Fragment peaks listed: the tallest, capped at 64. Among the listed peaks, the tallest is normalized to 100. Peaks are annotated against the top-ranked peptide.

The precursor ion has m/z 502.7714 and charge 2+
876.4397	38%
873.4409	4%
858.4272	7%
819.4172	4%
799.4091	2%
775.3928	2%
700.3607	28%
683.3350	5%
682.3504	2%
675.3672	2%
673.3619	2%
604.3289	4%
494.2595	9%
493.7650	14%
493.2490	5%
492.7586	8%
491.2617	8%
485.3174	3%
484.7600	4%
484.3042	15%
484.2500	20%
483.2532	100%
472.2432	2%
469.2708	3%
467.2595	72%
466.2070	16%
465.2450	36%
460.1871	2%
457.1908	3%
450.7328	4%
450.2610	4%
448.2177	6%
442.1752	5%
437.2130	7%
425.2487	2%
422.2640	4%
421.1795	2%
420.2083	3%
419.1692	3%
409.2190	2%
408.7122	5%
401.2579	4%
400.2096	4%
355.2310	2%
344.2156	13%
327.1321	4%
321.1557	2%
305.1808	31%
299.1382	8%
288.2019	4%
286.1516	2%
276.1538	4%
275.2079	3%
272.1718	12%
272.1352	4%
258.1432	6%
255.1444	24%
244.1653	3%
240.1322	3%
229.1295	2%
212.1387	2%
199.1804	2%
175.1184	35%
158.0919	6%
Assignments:
258.14  y5-H2O²⁺
305.18  y3
420.21  y4
493.77  prec-H2O²⁺
494.26  prec-NH3²⁺
604.33  y6
675.37  y7
682.35  b8-H2O
683.34  b8-NH3
700.36  b8
819.42  y9
858.43  b10
876.44  y10
Putative peptide: KGGSAALDGTK (confident)
Elemental formula: C41H73N13O16 | Calculated mass: 1003.5298 Da | Precursor error: -1.6 ppm | Explained intensity: 24% | Cleavages seen: 7 of 10 | Order not fixed by the main ion series: G3-S4, A6-L7, G9-T10

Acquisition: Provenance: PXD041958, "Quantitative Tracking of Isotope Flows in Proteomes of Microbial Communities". The sample: organism: acid mine drainage microbial community; material: biofilm; time: time point 0; setting: laboratory bioreactor, 40 °C, aerobic. The proteins underwent trypsin digestion. Setup: LTQ Orbitrap Velos, CID.